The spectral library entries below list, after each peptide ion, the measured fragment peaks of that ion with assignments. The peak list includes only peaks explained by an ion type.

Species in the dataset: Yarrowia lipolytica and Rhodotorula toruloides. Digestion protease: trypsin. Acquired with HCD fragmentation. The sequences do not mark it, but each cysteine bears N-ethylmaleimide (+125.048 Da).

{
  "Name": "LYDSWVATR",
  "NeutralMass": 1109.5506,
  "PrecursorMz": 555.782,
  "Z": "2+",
  "data": [[136.0753,473,"Y immonium"],[158.0927,13,"y1-17"],[159.0913,41,"W immonium"],[175.1187,63,"y1"],[203.0659,16,"int. DS"],[249.1595,585,"a2"],[251.1022,93,"int. YD-28"],[274.1190,17,"int. SW"],[276.1663,38,"y2"],[277.1546,113,"b2"],[279.0979,49,"int. YD"],[330.1772,19,"y3-17"],[347.2036,115,"y3"],[366.1288,18,"int. YDS"],[371.1351,31,"int. DSW-18"],[373.1872,11,"int. SWV"],[389.1458,28,"int. DSW"],[392.1808,67,"b3"],[446.2722,188,"y4"],[461.2014,18,"b4-18"],[479.2179,18,"b4"],[488.2151,19,"int. DSWV"],[632.3511,154,"y5"],[647.2873,12,"b5-18"],[719.3829,367,"y6"],[816.3999,53,"y7-18"],[834.4099,999,"y7"],[979.4661,29,"y8-18"],[997.4725,306,"y8"]]
}
ID confidence: 0.99

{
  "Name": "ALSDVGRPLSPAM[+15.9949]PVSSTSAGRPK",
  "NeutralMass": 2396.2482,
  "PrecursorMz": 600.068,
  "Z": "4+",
  "data": [[129.0650,37,"int. AG"],[157.1324,947,"a2"],[185.1272,492,"b2"],[244.1650,71,"y2"],[272.1583,142,"b3"],[284.1590,76,"int. PVS"],[316.1311,115,"int. PAM[+15.9949]"],[445.7399,63,"y9^2+"],[457.2859,95,"y4"],[486.2601,78,"b5"],[528.3206,97,"y5"],[543.7966,363,"y11^2+"],[615.3552,231,"y6"],[617.3063,78,"y12^2+"],[638.0004,120,"y19^3+"],[647.3291,98,"b13-18^2+"],[671.0292,170,"y20^3+"],[701.3632,87,"y14^2+"],[709.3732,124,"y21^3+"],[738.3815,999,"y22^3+"],[803.4355,150,"y8"],[890.4677,689,"y9"],[1086.5834,566,"y11"]]
}
ID confidence: 0.99

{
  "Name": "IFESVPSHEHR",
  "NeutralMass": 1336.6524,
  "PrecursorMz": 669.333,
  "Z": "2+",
  "data": [[110.0717,46,"H immonium"],[120.0810,83,"F immonium"],[175.1196,101,"y1"],[233.1657,241,"a2"],[261.1605,166,"b2"],[312.1787,80,"y2"],[381.6852,73,"y6^2+"],[459.2260,113,"b4-18"],[612.7957,124,"y10^2+"],[762.3693,999,"y6"],[948.4582,107,"y8"],[1077.5082,255,"y9"]]
}
ID confidence: 0.99

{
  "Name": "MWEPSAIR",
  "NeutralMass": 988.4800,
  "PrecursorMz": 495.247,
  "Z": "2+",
  "data": [[159.0916,40,"W immonium"],[175.1188,41,"y1"],[272.1662,40,"y5^2+"],[288.1347,18,"int. WE-28"],[288.2036,13,"y2"],[290.1323,541,"a2"],[316.1295,75,"int. WE"],[318.1270,362,"b2"],[359.2404,12,"y3"],[421.2151,24,"y7-17^2+"],[429.7273,21,"y7^2+"],[446.2719,33,"y4"],[447.1700,96,"b3"],[525.3161,13,"y5-18"],[526.2990,20,"y5-17"],[543.3253,999,"y5"],[654.3569,65,"y6-18"],[672.3674,707,"y6"],[858.4461,262,"y7"]]
}
ID confidence: 0.99

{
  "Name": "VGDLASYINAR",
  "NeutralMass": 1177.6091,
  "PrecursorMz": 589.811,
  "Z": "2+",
  "data": [[136.0748,262,"Y immonium"],[158.0916,320,"y1-17"],[175.1185,128,"y1"],[272.1250,638,"b3"],[473.2788,185,"y4"],[636.3434,221,"y5"],[723.3771,999,"y6"],[794.4156,991,"y7"],[907.4954,165,"y8"],[1022.5194,160,"y9"],[1079.5458,242,"y10"]]
}
ID confidence: 0.99

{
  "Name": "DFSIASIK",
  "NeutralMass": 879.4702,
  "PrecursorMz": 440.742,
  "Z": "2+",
  "data": [[120.0804,156,"F immonium"],[129.1021,26,"y1-18"],[130.0862,21,"y1-17"],[147.1125,68,"y1"],[201.1236,33,"y4-17^2+"],[235.1078,999,"a2"],[245.0922,26,"b2-18"],[254.1500,33,"int. SIA-18"],[260.1974,50,"y2"],[263.1029,114,"b2"],[272.1615,27,"int. SIA"],[332.1252,55,"b3-18"],[347.2297,101,"y3"],[350.1352,31,"b3"],[359.1931,50,"int. SIAS"],[383.2286,22,"y7^2+"],[400.2574,25,"y4-18"],[418.2669,195,"y4"],[431.7370,32,"precursor-18^2+"],[531.3514,130,"y5"],[600.3777,36,"y6-18"],[618.3838,862,"y6"]]
}
ID confidence: 0.99